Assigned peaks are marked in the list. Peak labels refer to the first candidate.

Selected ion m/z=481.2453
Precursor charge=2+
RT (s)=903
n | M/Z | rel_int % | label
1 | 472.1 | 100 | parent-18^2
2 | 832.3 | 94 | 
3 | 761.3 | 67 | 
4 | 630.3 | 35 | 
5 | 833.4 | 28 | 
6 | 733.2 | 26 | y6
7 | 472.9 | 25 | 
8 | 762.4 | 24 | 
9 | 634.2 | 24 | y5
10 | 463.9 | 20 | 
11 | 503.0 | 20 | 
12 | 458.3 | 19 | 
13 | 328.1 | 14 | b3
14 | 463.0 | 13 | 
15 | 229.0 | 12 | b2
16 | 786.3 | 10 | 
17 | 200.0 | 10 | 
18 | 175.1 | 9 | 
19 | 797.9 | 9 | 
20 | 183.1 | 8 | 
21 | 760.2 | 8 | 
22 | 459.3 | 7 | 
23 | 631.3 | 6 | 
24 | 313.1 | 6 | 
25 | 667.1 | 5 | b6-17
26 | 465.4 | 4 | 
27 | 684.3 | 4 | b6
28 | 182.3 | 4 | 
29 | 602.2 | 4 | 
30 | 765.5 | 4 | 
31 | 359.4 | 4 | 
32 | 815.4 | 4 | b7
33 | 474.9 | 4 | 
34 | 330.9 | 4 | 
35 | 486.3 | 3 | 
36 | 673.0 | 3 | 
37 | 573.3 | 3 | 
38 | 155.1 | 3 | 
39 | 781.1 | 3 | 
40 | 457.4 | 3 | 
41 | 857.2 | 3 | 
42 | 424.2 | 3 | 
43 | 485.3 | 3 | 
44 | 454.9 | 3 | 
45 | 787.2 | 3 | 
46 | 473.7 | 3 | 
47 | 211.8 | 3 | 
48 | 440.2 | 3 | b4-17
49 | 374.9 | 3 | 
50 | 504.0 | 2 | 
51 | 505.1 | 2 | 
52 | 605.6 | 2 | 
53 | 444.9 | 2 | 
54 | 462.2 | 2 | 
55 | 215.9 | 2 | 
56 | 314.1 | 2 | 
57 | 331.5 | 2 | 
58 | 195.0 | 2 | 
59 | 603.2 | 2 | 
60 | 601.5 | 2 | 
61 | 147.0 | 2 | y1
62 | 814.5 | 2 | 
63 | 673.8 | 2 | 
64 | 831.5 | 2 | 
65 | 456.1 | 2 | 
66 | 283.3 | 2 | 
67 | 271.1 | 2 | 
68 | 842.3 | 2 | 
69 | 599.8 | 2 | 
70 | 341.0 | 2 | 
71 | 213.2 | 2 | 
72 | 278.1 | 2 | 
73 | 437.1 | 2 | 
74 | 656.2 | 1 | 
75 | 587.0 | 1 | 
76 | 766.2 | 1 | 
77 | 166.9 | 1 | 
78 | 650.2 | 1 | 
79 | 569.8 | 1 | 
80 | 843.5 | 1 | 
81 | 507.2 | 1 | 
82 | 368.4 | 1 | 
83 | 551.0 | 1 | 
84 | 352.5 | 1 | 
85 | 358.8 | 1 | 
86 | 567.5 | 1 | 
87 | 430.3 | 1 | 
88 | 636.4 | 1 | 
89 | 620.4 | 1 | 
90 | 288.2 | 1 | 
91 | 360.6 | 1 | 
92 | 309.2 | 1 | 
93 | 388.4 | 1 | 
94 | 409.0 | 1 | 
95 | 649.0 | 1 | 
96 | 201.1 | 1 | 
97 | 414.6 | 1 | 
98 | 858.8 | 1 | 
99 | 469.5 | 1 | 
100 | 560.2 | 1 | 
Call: NNVEQVMK
Probability correct: 0.95
Alternative assignments: none close
Source protein: 23S rRNA m(5)U-1939 methyltransferase (C8U37_10689, A0A2T5IMB5)
Position in protein: 105-112
Organism: Trichococcus patagoniensis
Neutral mass: 960.476 Da
Residues the ladder does not order: E4-V6

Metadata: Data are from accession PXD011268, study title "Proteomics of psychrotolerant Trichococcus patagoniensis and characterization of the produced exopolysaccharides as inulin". Taxonomy: Trichococcus patagoniensis. Conditions of this sample: strain: DSM 18806T; material: cells; treatment: growth at 30 °C; extract: French press lysate, in-gel tryptic digest; fraction: gel slice b. Protease used: trypsin. The peptide ions were fragmented by CID; the mass spectrometer was LTQ Orbitrap. Fragment masses are of low resolution, good to about 0.5 m/z.